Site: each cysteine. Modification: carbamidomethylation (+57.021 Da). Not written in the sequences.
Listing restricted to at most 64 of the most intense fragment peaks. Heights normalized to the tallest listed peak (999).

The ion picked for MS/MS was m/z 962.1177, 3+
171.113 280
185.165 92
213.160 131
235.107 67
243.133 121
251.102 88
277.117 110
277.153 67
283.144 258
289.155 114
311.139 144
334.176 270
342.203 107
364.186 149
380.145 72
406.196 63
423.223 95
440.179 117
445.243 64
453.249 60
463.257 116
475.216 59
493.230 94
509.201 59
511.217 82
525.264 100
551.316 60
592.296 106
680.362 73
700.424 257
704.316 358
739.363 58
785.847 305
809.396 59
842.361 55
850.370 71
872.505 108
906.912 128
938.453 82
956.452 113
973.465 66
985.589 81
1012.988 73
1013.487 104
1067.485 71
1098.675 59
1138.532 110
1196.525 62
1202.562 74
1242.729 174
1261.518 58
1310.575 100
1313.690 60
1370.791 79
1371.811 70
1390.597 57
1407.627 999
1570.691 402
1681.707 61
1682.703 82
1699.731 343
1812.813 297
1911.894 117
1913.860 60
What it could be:
1. VAYFESYLVIEYPNEEEEEKFEK, confident, 99%
Modifications: none | Theoretical neutral mass: 2883.3378 Da | Precursor mass error: -2.3 ppm | Matched intensity: 79% | Cleavages seen: 17 of 22 | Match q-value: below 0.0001 | Source protein: DNA-directed RNA polymerase subunit beta' (rpoC, O67763) | Location: 132-154 | Organism: Aquifex aeolicus | Precursor neutral mass: 2883.331 Da | Order not shown by the fragments: V1-A2, E5-Y7, F21-K23
Identified fragments: [(423.223, "y3 +FEK"), (551.316, "y4 +K"), (680.362, "y5 +E"), (809.396, "y6 +E"), (938.453, "y7 +E"), (1067.485, "y8 +E"), (1196.525, "y9 +E"), (1310.575, "y10 +N"), (1407.627, "y11 +P"), (704.316, "y11^2"), (1570.691, "y12 +Y"), (785.847, "y12^2"), (1699.731, "y13 +E"), (850.370, "y13^2"), (1812.813, "y14 +I"), (906.912, "y14^2"), (1911.894, "y15 +V"), (956.452, "y15^2"), (1012.988, "y16^2 +L"), (1202.562, "y19^2 +ESY"), (171.113, "b2 +VA"), (334.176, "b3 +Y"), (973.465, "b8"), (406.196, "y3-NH3"), (1390.597, "y11-NH3"), (1681.707, "y13-H2O"), (1682.703, "y13-NH3"), (185.165, "LV-CO internal"), (213.160, "LV internal"), (235.107, "AY internal"), (243.133, "IE internal"), (251.102, "SY internal"), (277.117, "FE internal"), (277.153, "YL internal"), (283.144, "YF-CO internal"), (311.139, "YF internal"), (342.203, "VIE internal"), (364.186, "SYL internal"), (380.145, "ESY internal"), (440.179, "YFE internal"), (463.257, "SYLV internal"), (493.230, "ESYL internal"), (511.217, "AYFE internal"), (1013.487, "y16^2 isotope")]

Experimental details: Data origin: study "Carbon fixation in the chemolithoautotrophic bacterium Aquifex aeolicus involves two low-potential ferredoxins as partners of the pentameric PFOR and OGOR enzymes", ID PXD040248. Sampled organism(s): Aquifex aeolicus. Sample details: strain: VF5; material: cells; medium: SME mineral medium with thiosulfate under H2/CO2; time: late exponential phase; extract: total protein extract (5% SDS), S-Trap digestion. Proteins were proteolysed with trypsin. Data were collected with HCD fragmentation on Q Exactive.